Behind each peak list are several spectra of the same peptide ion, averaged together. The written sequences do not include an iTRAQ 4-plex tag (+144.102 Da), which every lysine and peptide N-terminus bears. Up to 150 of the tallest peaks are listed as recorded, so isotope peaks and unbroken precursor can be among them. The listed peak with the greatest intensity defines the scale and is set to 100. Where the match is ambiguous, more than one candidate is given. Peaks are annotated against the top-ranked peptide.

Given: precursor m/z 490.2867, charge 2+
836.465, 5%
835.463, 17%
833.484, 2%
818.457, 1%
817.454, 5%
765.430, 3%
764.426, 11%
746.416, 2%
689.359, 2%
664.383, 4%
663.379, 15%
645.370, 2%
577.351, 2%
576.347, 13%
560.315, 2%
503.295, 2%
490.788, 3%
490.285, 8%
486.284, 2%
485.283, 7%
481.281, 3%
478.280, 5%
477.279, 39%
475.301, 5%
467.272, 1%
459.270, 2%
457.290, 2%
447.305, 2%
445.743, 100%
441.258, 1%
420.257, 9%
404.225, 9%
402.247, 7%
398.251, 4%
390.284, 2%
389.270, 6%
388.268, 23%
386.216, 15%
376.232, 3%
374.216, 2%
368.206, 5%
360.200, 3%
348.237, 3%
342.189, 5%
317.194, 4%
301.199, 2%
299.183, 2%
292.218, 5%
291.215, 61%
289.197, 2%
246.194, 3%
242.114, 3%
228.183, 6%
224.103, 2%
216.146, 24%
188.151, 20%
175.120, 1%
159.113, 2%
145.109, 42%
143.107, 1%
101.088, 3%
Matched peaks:
291.215  y1
145.109  intact tag
477.279  y3
216.146  b1
188.151  a1
386.216  b3-H2O
663.379  y5
576.347  y4
764.426  y6
404.225  b3
420.257  y2
490.285  parent++
402.247  y2-H2O
485.283  b4-H2O
475.301  a4
478.280  y3 13C
292.218  y1 13C
664.383  y5 13C
317.194  b2
376.232  a3
481.281  parent-H2O++
765.430  y6 13C
490.788  parent++ 13C
459.270  y3-H2O
560.315  b5
577.351  y4 13C
689.359  b6
289.197  a2
503.295  b4
486.284  b4-H2O 13C
645.370  y5-H2O
299.183  b2-H2O
746.416  y6-H2O
Proposed peptides: {"ATSVGEK": "confident, 99%"}
Molecular formula: C36[13C]6H74N10[15N]2O14
Calculated monoisotopic mass: 978.5589 Da
Matched intensity: 61%
Backbone bonds with an ion: 6 of 6
Order not fixed by the main ion series: none

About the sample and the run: This one is from Arabidopsis thaliana. Fragmentation | HCD.